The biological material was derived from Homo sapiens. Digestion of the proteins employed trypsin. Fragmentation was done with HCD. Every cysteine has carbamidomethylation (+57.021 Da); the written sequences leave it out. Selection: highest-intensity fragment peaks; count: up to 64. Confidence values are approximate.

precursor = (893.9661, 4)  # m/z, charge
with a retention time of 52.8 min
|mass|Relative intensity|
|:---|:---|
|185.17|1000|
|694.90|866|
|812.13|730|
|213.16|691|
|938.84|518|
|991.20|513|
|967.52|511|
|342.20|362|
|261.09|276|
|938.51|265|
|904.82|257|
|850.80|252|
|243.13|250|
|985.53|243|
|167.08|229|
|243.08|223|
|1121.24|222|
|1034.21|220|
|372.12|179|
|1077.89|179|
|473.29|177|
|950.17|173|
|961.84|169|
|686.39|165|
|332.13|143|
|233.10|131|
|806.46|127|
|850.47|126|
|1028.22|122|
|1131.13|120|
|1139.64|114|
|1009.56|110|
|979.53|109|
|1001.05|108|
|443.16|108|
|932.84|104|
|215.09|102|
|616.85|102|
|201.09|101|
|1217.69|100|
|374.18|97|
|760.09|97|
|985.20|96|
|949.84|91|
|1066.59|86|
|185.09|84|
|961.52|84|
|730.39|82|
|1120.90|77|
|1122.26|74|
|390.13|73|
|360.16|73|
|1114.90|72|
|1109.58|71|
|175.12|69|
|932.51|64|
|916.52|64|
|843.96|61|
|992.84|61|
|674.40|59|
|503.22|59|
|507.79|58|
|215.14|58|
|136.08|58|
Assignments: {"175.12": "y1 +R", "730.39": "y7", "507.79": "y9^2 +KR", "694.90": "y12^2 +FAR", "916.52": "y16^2", "1009.56": "y17^2 +W", "1139.64": "y19^2 +FI", "760.09": "y19^3", "1217.69": "y21^2 +GV", "812.13": "y21^3", "850.47": "y22^3 +D", "904.82": "y23^3 +Y", "938.51": "y24^3 +T", "967.52": "y25^3 +S", "991.20": "y26^3 +A", "1077.89": "y28^3 +ME", "1120.90": "y29^3 +E", "213.16": "b2 +VL", "342.20": "b3 +E", "1034.21": "b26^3", "686.39": "y12-NH3^2", "843.96": "y15-NH3^2", "1001.05": "y17-NH3^2", "1131.13": "y19-NH3^2", "185.17": "a2", "201.09": "int EA", "215.14": "int LE-CO", "233.10": "int EM-CO", "243.08": "int EM-H2O", "243.13": "int LE", "261.09": "int EM", "332.13": "int MEA", "372.12": "int EME-H2O", "374.18": "int LEM", "390.13": "int EME", "503.22": "int LEME", "136.08": "imm Y", "850.80": "y22^3 13C", "938.84": "y24^3 13C", "1121.24": "y29^3 13C"}
Possible peptides: {"VLEMEASTYDGVFIWKISDFARKRQEAVAGR": "99%"}
Chemical formula: C160H250N44O47S; Share of listed intensity explained: 78%; Bond coverage: 16 of 30; Protein's organism: Homo sapiens